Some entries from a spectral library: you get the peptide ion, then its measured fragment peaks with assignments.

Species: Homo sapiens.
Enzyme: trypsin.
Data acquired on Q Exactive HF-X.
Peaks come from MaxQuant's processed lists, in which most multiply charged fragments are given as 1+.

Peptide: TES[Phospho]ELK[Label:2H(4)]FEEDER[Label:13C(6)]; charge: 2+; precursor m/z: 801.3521
(300.120, 1) <b3-H3PO4>
(310.182, 12) <y2>
(429.161, 2) <b4-H3PO4>
(432.275, 3)
(542.249, 2) <b5-H3PO4>
(628.400, 1)
(674.369, 1) <b6-H3PO4>
(683.293, 2) <y5>
(686.304, 2) <y10 2+>
(703.397, 2)
(708.885, 1)
(753.093, 2)
(753.618, 1)
(830.363, 6) <y6>
(838.543, 1)
(962.482, 4) <y7>
(1075.563, 1) <y8>
(1194.549, 8) <b10-H3PO4>
(1204.607, 3) <y9>
(1273.632, 10) <y10-H3PO4>
(1292.527, 1) <b10>
(1430.686, 1)
(1454.749, 1)
(1459.693, 2)
(1467.698, 2)
(1485.711, 5)
(1503.722, 100)
(1521.738, 1)
(1557.682, 1)
(1583.697, 2)
(1601.702, 45) <parent>
ID confidence: 95%

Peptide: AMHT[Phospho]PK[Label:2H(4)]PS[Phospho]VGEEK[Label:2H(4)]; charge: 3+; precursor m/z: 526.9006
(203.085, 4) <b2>
(209.092, 3)
(211.040, 3)
(217.082, 2)
(221.105, 13)
(224.104, 12)
(225.643, 2)
(229.176, 2)
(230.180, 11)
(238.118, 2)
(244.161, 4)
(246.124, 11)
(248.191, 3)
(261.166, 4)
(262.170, 14) <y2-H2O>
(265.059, 21)
(268.130, 17)
(274.120, 6)
(278.194, 11)
(280.181, 12) <y2>
(313.217, 7)
(319.082, 10)
(322.136, 5) <b3-H2O>
(326.682, 6) <b6-H3PO4 2+>
(340.145, 7) <b3>
(345.205, 14)
(365.201, 16)
(366.107, 7)
(375.670, 6) <b6 2+>
(386.224, 5)
(386.724, 34)
(392.236, 11)
(394.224, 4)
(423.182, 24) <b4-H3PO4>
(428.271, 5)
(459.543, 6) <y11 3+>
(464.255, 7)
(469.761, 18)
(470.254, 6)
(477.251, 5)
(478.267, 17)
(478.767, 100)
(480.784, 7) <y9-H3PO4 2+>
(491.303, 8)
(494.239, 11) <parent-H3PO4 3+>
(521.159, 5) <b4>
(529.773, 5) <y9 2+>
(534.965, 3)
(547.380, 5)
(565.311, 6) <y5>
(571.289, 4) <y10-H3PO4 2+>
(573.979, 6)
(590.832, 13)
(591.344, 6)
(592.353, 18)
(601.274, 3) <b11-H3PO4 2+>
(617.310, 4)
(634.338, 7) <y6-H3PO4>
(639.818, 6) <y11-H3PO4 2+>
(652.357, 10) <b6-H3PO4>
(662.331, 27)
(671.391, 3)
(681.386, 4)
(688.405, 11)
(689.405, 79)
(705.357, 2)
(719.398, 2)
(730.382, 4)
(731.390, 41) <y7-H3PO4>
(731.520, 3)
(753.455, 14)
(758.470, 3)
(759.354, 2)
(772.449, 4)
(790.452, 3)
(800.441, 8)
(829.367, 20) <y7>
(829.375, 4) <b7-H2O>
(960.560, 4) <y9-H3PO4>
(1025.599, 5)
(1043.598, 9)
(1278.636, 16) <y11-H3PO4>
(1382.751, 8)
(1481.837, 26)
(1538.721, 2)
(1550.867, 11)
(1607.881, 19)
(1736.925, 10)
ID confidence: 99%